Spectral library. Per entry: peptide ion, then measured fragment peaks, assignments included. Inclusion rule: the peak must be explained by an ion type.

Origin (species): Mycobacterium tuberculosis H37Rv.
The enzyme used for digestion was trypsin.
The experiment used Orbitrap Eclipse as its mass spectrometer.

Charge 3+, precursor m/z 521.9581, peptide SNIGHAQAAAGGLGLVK
* 129.1016	117 [y1-18]
* 147.1125	118 [y1]
* 195.0871	124 [int GH]
* 202.0821	351 [b2]
* 246.1812	176 [y2]
* 381.6820	134 [b8-17^2]
* 390.1932	152 [b8^2]
* 416.2857	237 [y4]
* 580.2843	230 [b6]
* 586.3918	177 [y6]
* 625.3564	123 [y14^2]
* 643.4142	1000 [y7]
* 681.8948	174 [y15^2]
* 682.3987	174 [y15^2+i]
* 708.3425	356 [b7]
* 714.4509	857 [y8]
* 762.3541	276 [b8-17]
* 779.3807	384 [b8]
* 785.4898	254 [y9]
* 833.3935	137 [b9-17]
* 850.4168	228 [b9]
* 856.5202	131 [y10]
* 1055.6218	136 [y12]
Chance of being right: 99%

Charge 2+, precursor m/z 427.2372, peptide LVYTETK
* 129.1021	337 [y1-18]
* 130.0862	74 [y1-17]
* 136.0756	385 [imm(Y)]
* 147.1128	154 [y1]
* 185.1649	1000 [a2]
* 213.0872	79 [int TE-18]
* 213.1599	130 [b2]
* 230.1507	107 [y2-18]
* 231.0991	112 [int TE]
* 237.1243	150 [int YT-28]
* 247.1086	226 [int YT-18]
* 248.1609	681 [y2]
* 265.1187	113 [int YT]
* 332.1470	115 [int TET]
* 359.1934	310 [y3-18]
* 377.2032	141 [y3]
* 478.2512	301 [y4]
* 495.2060	75 [int YTET]
* 623.3063	209 [y5-18]
* 641.3168	812 [y5]
* 740.3812	183 [y6]
Chance of being right: 99%